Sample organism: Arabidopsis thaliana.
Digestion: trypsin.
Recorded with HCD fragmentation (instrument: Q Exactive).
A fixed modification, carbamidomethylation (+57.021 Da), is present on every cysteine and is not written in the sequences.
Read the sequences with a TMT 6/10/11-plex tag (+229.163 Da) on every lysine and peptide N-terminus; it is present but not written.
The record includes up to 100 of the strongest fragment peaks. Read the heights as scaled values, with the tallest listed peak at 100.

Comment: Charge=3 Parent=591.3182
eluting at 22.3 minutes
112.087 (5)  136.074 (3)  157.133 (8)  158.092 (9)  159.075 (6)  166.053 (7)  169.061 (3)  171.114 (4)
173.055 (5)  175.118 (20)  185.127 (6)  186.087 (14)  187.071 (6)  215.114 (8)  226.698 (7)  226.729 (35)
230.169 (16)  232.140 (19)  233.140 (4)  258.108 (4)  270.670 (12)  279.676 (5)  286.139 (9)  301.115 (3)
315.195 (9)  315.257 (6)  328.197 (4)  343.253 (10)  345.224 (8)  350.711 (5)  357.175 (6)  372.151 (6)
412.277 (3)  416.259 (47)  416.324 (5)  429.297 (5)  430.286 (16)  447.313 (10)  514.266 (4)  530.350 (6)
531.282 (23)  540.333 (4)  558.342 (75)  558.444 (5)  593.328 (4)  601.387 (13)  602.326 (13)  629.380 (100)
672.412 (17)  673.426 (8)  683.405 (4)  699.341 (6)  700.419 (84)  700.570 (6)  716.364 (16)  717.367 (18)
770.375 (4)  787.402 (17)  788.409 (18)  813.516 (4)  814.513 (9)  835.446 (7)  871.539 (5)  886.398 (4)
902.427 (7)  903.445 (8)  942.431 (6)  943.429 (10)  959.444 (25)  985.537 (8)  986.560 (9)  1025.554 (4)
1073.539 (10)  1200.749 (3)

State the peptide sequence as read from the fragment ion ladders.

The precursor sits at m/z 591.3182 with charge 3+, so the neutral mass is 1770.933 Da.

Reading the y ions from the C-terminus, with water plus a proton (19.018) as the start:
y1 175.118: +156.100 = R
y2 232.140: +57.022 = G
y3 345.224: +113.084 = L/I
y4 416.259: +71.035 = A
y5 531.282: +115.023 = D
y6 602.326: +71.044 = A
y7 716.364: +114.038 = N
y8 787.402: +71.038 = A
y9 902.427: +115.025 = D
y10 959.444: +57.017 = G
What is left from the last y ion to MH+: 812.50 = an unread stretch

With a proton (1.007) as the starting point, the b ladder from the N-terminus reads:
b1 343.253: +342.246 = L/I with the terminal +229.16
b2 430.286: +87.033 = S
b3 558.342: +128.056 = Q
b4 629.380: +71.038 = A
b5 700.419: +71.039 = A
b 985.537: +285.118 = an unread stretch

Across the two ladders, b 700.419 to the complement of y 959.444: 113.08 = L/I

Result: LSQAALGDANADAIGR, 1770.943 Da (calculated). The steps do not tell L from I, so the letters chosen there are not shown by the ladders.

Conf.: secure, 99%
Interpreted peaks:
  112.087 immonium R-17
  157.133 int. AL-28
  158.092 y1-17
  159.075 int. DA-28
  171.114 int. LG
  173.055 int. GD
  175.118 y1
  185.127 int. AL
  186.087 int. AN
  187.071 int. DA
  215.114 y2-17
  230.169 tag ion
  232.140 y2
  233.140 y2 iso1
  258.108 int. ADA
  286.139 int. LGD
  301.115 int. DAN
  315.257 a1
  328.197 y3-17
  343.253 b1
  345.224 y3
  357.175 int. ALGD
  372.151 int. DANA
  412.277 b2-18
  416.259 y4
  430.286 b2
  514.266 y5-17
  530.350 a3
  531.282 y5
  540.333 b3-18
  558.342 b3
  601.387 a4
  602.326 y6
  629.380 b4
  672.412 a5
  673.426 a5 iso1
  699.341 y7-17
  700.419 b5
  716.364 y7
  770.375 y8-17
  787.402 y8
  902.427 y9
  942.431 y10-17
  959.444 y10
  985.537 b8